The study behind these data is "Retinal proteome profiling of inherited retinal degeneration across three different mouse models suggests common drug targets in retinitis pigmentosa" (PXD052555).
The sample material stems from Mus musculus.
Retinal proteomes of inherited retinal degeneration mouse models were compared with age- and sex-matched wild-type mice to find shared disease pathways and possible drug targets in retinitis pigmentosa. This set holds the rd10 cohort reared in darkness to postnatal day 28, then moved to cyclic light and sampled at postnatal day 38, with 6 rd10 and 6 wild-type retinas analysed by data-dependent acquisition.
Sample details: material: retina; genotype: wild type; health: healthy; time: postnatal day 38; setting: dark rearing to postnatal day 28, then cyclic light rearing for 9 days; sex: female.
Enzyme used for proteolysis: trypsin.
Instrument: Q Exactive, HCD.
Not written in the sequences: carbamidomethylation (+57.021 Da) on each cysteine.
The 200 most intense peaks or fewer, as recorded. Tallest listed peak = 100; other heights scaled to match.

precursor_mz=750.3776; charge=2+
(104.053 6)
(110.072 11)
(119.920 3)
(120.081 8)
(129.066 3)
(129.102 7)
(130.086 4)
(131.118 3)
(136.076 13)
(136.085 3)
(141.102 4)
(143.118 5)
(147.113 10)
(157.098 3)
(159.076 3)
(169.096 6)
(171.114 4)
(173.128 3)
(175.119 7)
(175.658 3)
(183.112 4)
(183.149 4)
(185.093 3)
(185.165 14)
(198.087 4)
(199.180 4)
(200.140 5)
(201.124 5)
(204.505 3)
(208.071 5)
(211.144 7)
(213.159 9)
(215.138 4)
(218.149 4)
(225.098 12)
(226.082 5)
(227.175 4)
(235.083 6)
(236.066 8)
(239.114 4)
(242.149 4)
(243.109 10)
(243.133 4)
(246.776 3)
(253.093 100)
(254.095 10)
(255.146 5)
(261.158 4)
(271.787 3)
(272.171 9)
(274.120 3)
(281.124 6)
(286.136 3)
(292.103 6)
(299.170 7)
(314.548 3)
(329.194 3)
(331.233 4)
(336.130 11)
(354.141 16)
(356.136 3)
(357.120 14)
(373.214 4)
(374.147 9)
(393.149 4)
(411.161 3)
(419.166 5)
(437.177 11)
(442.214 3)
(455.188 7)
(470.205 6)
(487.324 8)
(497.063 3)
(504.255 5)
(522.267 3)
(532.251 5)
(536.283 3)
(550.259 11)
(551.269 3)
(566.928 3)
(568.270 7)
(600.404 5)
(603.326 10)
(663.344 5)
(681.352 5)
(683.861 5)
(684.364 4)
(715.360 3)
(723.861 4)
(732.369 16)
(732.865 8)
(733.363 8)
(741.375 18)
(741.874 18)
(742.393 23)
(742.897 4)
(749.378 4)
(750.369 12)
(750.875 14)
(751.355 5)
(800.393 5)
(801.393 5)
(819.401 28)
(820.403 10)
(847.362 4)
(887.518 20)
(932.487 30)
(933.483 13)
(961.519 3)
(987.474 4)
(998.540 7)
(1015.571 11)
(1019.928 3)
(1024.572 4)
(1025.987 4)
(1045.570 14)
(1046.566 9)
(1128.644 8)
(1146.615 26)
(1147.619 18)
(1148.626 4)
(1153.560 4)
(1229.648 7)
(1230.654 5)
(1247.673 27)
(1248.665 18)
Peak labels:
104.053,immonium M
110.072,immonium H
173.128,int LS-CO
175.119,y1
183.112,int LS-H2O
199.180,int LL-CO
201.124,int LS
215.138,int TL
225.098,a2
227.175,int LL
235.083,b2-H2O
239.114,int HT
253.093,b2
254.095,b2+i
255.146,y2-NH3
272.171,y2
336.130,b3-H2O
354.141,b3
373.214,y3
437.177,b4-H2O
455.188,b4
504.255,y4
550.259,b5-H2O
568.270,b5
603.326,y5
663.344,b6-H2O
681.352,b6
683.861,y12-H2O^2
684.364,y12-H2O^2+i
732.369,y6
741.375,precursor-H2O^2
741.874,precursor-H2O^2+i
801.393,y7-H2O
819.401,y7
820.403,y7+i
932.487,y8
933.483,y8+i
1045.570,y9
1046.566,y9+i
1146.615,y10
1147.619,y10+i
1148.626,y10+2i
1229.648,y11-H2O
1230.654,y11-H2O+i
1247.673,y11
1248.665,y11+i
Leading candidate: DHTTLLSEVMTPR (99%)
PTMs: none | Molecular formula: C63H106N18O22S | Monoisotopic mass: 1498.7450 Da | Precursor mass error: -2.9 ppm